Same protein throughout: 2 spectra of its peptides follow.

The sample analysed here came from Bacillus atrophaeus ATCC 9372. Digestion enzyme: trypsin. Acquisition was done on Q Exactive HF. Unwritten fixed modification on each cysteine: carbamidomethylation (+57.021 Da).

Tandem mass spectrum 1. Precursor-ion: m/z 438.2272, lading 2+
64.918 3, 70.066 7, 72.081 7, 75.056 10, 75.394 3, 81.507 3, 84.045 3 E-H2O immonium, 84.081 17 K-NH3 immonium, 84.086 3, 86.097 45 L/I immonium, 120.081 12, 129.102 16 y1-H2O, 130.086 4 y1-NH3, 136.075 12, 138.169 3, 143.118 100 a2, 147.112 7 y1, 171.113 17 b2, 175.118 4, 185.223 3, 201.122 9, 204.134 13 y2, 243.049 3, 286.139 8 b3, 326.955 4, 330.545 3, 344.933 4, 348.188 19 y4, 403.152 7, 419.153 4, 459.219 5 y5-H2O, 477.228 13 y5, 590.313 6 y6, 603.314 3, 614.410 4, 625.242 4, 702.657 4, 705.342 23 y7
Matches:
1) GIDIESGGK (very high, 99%)

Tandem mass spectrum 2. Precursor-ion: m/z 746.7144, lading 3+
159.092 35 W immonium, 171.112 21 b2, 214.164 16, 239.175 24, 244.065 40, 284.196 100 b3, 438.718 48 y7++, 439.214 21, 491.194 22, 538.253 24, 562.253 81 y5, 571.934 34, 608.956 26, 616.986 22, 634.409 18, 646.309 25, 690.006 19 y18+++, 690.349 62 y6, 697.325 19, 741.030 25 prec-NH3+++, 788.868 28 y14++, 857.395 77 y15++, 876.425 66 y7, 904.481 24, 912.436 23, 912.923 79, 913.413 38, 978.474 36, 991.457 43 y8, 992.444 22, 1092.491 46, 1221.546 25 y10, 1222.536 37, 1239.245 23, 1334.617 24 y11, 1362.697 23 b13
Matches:
1) GLLIQHGNAIETDWKNESGR (very high, 99%)

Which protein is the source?
Lipoprotein (BATR1942_00815, A0ABM5LTM9).

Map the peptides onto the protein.
GIDIESGGK (267-275), GLLIQHGNAIETDWKNESGR (276-295).

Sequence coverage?
Coverage = 29/331 residues = 9%.